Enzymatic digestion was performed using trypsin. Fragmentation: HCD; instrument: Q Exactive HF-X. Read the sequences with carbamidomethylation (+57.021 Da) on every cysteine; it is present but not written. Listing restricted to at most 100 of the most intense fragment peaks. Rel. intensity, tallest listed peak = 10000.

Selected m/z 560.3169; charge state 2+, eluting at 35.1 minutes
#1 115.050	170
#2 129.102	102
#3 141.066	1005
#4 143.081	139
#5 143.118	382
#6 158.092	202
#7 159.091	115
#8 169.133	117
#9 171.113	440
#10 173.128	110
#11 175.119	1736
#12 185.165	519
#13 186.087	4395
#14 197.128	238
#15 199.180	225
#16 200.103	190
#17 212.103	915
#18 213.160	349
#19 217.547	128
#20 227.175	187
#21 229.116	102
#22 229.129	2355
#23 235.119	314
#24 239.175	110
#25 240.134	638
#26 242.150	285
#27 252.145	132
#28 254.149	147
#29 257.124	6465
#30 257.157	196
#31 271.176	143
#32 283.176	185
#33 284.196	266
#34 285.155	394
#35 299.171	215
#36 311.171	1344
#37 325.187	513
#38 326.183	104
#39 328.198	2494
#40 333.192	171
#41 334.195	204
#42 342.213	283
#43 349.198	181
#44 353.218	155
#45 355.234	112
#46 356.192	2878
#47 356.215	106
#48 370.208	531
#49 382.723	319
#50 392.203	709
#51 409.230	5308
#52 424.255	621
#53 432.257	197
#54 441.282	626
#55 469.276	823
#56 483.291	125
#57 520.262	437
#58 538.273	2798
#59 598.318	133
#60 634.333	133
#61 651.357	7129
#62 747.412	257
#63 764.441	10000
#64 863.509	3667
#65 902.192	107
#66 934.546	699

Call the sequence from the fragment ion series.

The precursor, m/z 560.3169 with charge state 2+, has neutral mass 1118.619 Da.

Beginning at water plus a proton (19.018), read the y ions from the C-terminus:
y1 175.119: +156.101 = R
y3 409.230: +234.111 = tentatively A + Y, or F + S, or H + P, order unknown
y4 538.273: +129.043 = E
y5 651.357: +113.084 = L/I
y6 764.441: +113.084 = L/I
y7 863.509: +99.068 = V
y8 934.546: +71.037 = A
MH+ - last y ion: 185.08 = tentatively A + N, or G + Q, order unknown

With a proton (1.007) as the starting point, the b ladder from the N-terminus reads:
b ion 115.050: +114.043 = possibly N, or G + G
b ion 186.087: +71.037 = A
b ion 257.124: +71.037 = A
b ion 356.192: +99.068 = V
b ion 469.276: +113.084 = L/I

Reading, N- to C-terminus: [114.043]AAVLLE[234.111]R (unresolved stretches are given as masses). Any L could be I.

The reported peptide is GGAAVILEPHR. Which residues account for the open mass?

GG weighs 114.043, for the gap of 114.043.
PH weighs 234.112, for the gap of 234.111.
The whole peptide comes to 1118.620 Da, against 1118.619 measured.

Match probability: 0.99
Interpreted peaks: y1 = 175.119 | y3 = 409.230 | y4 = 538.273 | y5 = 651.357 | y5(2+) = 326.183 | y6 = 764.441 | y6(2+) = 382.723 | y7 = 863.509 | y7(2+) = 432.257 | y8 = 934.546 | b2 = 115.050 | b3 = 186.087 | b4 = 257.124 | b5 = 356.192 | b6 = 469.276 | y3-NH3 = 392.203 | y4-H2O = 520.262 | y5-NH3 = 634.333 | y6-NH3 = 747.412 | a3 = 158.092 | a4 = 229.129 | a5 = 328.198 | a6 = 441.282 | internal AA = 143.081 | internal AV-CO = 143.118 | internal AV = 171.113 | internal VI-CO = 185.165 | internal IL-CO = 199.180 | internal GAA = 200.103 | internal VI = 213.160 | internal IL = 227.175 | internal PH = 235.119 | internal AAV = 242.150 | internal AVI = 284.196 | internal GAAV = 299.171 | internal AAVI = 355.234 | internal ILE = 356.215